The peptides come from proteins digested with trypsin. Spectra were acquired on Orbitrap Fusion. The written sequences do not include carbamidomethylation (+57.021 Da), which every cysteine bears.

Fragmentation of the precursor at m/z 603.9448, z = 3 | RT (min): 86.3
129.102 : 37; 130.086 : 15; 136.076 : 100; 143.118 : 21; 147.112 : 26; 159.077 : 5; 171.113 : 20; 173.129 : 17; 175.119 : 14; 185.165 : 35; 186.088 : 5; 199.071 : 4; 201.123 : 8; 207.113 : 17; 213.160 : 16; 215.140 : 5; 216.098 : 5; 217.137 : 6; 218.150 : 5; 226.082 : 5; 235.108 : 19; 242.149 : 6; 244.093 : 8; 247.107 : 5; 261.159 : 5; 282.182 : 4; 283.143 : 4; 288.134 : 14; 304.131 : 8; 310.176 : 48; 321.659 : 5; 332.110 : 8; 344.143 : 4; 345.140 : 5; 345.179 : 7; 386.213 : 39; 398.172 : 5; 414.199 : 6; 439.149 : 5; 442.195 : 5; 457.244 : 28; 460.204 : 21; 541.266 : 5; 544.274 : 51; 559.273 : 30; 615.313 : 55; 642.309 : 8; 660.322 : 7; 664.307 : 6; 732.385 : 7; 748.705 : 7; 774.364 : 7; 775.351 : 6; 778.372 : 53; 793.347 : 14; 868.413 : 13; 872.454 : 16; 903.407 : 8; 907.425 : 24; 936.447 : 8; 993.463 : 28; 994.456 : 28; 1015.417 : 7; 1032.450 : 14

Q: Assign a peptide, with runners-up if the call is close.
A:
1. KSEDVTNEEYASFYK - 99%

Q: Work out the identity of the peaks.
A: 147.11 = y1, 310.18 = y2, 457.24 = y3, 544.27 = y4, 615.31 = y5, 778.37 = y6, 907.43 = y7, 345.18 = b3, 460.20 = b4, 559.27 = b5, 660.32 = b6, 774.36 = b7, 903.41 = b8, 1032.45 = b9, 129.10 = y1-H2O, 130.09 = y1-NH3, 442.20 = b4-H2O, 541.27 = b5-H2O, 642.31 = b6-H2O, 321.66 = b6-H2O++, 1015.42 = b9-NH3, 159.08 = internal AS, 173.13 = internal VT-CO, 201.12 = internal VT, 207.11 = internal YA-CO, 216.10 = internal TN, 226.08 = internal NE-H2O, 235.11 = internal YA, 244.09 = internal NE, 332.11 = internal SED, 344.14 = internal EDV, 345.14 = internal TNE, 398.17 = internal SFY, 136.08 = imm. Y
Further peaks fit a co-eluting peptide: VISIEYDPNR/2 at m/z 603.31, with 175.12 = y1, 213.16 = b2, 386.21 = y3, 664.31 = y5, 793.35 = y6, 993.46 = y8